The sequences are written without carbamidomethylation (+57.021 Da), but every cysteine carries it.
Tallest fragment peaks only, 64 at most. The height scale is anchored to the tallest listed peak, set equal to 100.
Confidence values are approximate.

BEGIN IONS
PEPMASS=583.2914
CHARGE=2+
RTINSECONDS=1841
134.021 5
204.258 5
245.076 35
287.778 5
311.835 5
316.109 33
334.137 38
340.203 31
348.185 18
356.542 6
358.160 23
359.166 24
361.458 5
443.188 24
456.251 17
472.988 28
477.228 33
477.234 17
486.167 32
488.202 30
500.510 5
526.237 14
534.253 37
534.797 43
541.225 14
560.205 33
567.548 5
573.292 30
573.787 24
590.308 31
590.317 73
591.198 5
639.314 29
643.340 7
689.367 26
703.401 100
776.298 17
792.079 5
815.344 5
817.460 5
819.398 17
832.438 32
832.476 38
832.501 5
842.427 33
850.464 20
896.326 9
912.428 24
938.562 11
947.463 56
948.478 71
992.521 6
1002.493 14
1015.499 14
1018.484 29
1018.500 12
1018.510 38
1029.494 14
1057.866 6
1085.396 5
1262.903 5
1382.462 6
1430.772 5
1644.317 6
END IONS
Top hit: FADEILESNK (almost certain, 99%)
Modifications: none
Molecular formula: C51H80N12O19
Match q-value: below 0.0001
Protein: E3 ubiquitin-protein ligase listerin (LTN1, O94822)
Observed mass: 1164.568 Da
Fragment matches: 348.185 (y3), 477.228 (y4), 590.317 (y5), 703.401 (y6), 832.438 (y7), 947.463 (y8), 1018.510 (y9), 334.137 (b3), 573.292 (y5-NH3), 358.160 (internal-DEI)

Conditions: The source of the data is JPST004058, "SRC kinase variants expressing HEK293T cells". Origin (species): Homo sapiens. Conditions of this sample: strain: HEK293T; material: cell lysate; extract: TiO2 phosphopeptide enrichment. The peptides result from digestion with trypsin.